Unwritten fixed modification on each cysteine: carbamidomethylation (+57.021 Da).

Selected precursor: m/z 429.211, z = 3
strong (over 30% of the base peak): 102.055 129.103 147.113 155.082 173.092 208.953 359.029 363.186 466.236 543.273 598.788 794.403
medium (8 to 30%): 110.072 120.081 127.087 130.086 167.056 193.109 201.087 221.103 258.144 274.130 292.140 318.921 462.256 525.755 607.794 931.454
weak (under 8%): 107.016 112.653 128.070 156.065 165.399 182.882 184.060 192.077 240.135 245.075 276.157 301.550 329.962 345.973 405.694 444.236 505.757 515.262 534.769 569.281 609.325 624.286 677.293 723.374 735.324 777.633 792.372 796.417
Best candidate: AEGPHGQFVSEK, probability 0.99
Modified residues: none; Molecular formula: C56H84N16O19; Calculated mass: 1284.6099 Da
Annotation:
102.055  E immonium
110.072  H immonium
120.081  F immonium
127.087  int. GP-CO
129.103  y1-H2O+
130.086  y1-NH3+
147.113  y1+
155.082  int. GP
173.092  a2+
201.087  b2+
258.144  y2-H2O+
276.157  y2+
292.140  int. GPH
363.186  y3+
462.256  y4+
466.236  y8++
505.757  y9-H2O++
543.273  y10++
598.788  y11-H2O++
607.794  y11++
609.325  y5+
677.293  b7+
794.403  y7+
931.454  y8+

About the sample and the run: The sample was sourced from Homo sapiens. Experimental condition: method: Q Exactive, LC-MS/MS. Fragmentation by HCD.